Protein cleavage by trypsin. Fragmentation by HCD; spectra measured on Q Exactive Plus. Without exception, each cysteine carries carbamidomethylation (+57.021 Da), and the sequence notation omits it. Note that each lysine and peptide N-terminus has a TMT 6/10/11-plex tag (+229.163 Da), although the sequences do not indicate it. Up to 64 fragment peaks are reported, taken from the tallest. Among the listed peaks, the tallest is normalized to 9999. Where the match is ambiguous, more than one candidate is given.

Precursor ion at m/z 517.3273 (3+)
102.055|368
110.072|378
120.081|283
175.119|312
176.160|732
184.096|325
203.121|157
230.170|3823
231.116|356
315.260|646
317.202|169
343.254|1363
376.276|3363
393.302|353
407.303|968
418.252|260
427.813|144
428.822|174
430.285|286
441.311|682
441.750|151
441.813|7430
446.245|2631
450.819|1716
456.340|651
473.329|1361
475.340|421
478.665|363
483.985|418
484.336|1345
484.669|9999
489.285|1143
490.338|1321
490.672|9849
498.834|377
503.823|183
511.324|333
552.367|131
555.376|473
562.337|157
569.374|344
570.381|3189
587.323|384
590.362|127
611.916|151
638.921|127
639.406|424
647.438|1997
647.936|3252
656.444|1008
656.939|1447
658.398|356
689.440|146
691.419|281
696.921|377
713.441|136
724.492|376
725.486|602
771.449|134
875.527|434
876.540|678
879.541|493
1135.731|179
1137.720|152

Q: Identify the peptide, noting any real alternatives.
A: LLKS(ph)PPK - 99%

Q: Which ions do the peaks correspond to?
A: 376.276 [y1], 473.329 [y2], 570.381 [y3], 343.254 [b1], 456.340 [b2], 407.303 [b3 2+], 639.406 [y4-H3PO4], 498.834 [y5-H3PO4 2+], 555.376 [y6-H3PO4 2+], 441.813 [b4-H3PO4 2+], 490.338 [b5-H3PO4 2+], 315.260 [a1], 484.669 [prec-H3PO4 3+], 511.324 [prec-H2O 3+], 230.170 [whole tag]

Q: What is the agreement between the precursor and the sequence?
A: Theoretical m/z = 517.3277, thus error = -0.8 ppm.

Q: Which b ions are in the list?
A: b1, b2 and b3.

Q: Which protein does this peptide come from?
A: Interferon-induced, double-stranded RNA-activated protein kinase (Eif2ak2, Q03963), residues 160 to 166.